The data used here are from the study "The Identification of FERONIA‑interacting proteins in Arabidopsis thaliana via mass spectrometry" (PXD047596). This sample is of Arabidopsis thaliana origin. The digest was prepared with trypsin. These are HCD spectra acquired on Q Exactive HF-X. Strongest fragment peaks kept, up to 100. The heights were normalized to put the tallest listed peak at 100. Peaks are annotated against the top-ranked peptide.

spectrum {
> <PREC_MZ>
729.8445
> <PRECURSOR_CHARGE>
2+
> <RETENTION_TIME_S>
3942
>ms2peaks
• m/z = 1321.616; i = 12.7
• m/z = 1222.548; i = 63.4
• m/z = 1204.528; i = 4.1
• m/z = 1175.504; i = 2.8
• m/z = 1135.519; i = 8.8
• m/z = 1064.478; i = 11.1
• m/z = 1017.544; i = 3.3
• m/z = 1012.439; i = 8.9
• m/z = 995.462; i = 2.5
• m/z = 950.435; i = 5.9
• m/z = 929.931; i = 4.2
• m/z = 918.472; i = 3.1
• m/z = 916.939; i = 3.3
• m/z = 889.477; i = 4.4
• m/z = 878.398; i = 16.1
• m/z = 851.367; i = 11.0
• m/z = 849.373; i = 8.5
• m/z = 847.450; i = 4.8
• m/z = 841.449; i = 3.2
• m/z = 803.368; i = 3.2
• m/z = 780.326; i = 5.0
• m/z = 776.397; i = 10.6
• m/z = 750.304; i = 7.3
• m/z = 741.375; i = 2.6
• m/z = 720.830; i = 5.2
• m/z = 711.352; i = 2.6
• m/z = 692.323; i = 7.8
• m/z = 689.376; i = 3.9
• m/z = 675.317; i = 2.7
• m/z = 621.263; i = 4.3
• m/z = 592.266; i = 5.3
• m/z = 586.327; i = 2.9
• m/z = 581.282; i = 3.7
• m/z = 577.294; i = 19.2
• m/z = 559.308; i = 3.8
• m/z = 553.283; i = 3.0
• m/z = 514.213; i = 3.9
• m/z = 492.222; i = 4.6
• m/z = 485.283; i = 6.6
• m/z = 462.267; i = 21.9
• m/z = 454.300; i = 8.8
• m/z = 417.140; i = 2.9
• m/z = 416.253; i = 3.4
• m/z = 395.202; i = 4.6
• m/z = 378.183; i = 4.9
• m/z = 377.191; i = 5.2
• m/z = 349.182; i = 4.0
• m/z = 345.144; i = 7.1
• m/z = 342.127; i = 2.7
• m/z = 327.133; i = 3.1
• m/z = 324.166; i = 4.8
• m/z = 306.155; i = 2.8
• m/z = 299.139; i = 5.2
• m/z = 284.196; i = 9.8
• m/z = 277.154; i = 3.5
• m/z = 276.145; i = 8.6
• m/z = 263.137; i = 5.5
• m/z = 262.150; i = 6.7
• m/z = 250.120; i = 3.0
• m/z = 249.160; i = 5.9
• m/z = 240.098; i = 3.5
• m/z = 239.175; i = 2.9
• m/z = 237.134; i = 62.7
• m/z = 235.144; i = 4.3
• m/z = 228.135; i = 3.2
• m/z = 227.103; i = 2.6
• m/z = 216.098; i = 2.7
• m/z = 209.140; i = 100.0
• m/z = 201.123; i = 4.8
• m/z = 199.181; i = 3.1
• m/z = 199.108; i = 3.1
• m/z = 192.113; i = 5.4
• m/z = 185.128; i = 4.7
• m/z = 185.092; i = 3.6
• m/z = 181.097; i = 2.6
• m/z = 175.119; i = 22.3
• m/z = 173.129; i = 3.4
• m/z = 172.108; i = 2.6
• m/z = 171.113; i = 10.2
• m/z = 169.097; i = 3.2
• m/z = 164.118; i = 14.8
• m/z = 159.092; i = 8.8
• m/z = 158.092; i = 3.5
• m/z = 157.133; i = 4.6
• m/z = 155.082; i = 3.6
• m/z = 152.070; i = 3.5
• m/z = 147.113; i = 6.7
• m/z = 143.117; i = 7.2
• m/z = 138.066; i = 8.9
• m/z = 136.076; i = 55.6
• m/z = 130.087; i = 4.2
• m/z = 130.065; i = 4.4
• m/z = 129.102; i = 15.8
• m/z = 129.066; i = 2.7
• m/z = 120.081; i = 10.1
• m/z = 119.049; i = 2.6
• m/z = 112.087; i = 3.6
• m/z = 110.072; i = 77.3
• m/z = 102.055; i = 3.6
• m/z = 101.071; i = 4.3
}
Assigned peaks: {"147.113": "y1 +K", "378.183": "y3 +C[Carbamidomethyl]A", "492.222": "y4 +N", "621.263": "y5 +E", "750.304": "y6 +E", "849.373": "y7 +V", "1012.439": "y8 +Y", "1175.504": "y9 +Y", "171.113": "b2 +GL", "284.196": "b3 +L", "129.102": "y1-H2O", "130.087": "y1-NH3", "201.123": "y2-NH3", "143.117": "a2", "102.055": "imm(E)", "136.076": "imm(Y)"}
Putative peptide: GLLYYVEENC[Carbamidomethyl]AK
Probability correct: 0.90
Mods: carbamidomethylation on C10; Molecular formula: C65H99N15O21S; Mass error: -8.0 ppm; Explained intensity: 17%; Backbone bonds with an ion: 9 of 11; Observed mass: 1457.674 Da